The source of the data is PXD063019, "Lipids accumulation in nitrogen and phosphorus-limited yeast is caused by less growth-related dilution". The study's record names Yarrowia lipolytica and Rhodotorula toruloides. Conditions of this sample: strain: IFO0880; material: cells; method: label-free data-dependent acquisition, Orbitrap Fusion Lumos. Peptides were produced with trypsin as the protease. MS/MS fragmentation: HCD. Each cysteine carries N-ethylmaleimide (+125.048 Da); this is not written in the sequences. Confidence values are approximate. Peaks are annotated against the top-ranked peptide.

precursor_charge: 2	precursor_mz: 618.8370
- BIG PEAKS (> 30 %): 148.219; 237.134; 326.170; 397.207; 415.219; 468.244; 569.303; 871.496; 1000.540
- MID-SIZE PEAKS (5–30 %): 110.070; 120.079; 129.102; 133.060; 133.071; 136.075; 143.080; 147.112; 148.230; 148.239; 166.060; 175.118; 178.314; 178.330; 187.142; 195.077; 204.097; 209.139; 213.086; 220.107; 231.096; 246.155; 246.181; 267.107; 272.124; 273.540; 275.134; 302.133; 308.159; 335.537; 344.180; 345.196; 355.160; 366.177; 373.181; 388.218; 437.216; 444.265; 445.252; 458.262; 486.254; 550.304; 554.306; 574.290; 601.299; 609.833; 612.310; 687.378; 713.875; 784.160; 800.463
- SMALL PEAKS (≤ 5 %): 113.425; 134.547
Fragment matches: 175.12 = y1, 246.16 = y2, 445.25 = y5, 574.29 = y6, 687.38 = y7, 800.46 = y8, 871.50 = y9, 1000.54 = y10, 569.30 = y11^2, 237.13 = b2, 366.18 = b3, 437.22 = b4, 550.30 = b5, 209.14 = a2, 609.83 = parent-18^2, 110.07 = Imm-H
Best candidate: VHEALIEGAAAR
P(correct): 99%
Could also be: none found
PTMs: none
Theoretical neutral mass: 1235.6622 Da
Intensity explained: 36%
Residues whose order the peaks leave open: G8-A10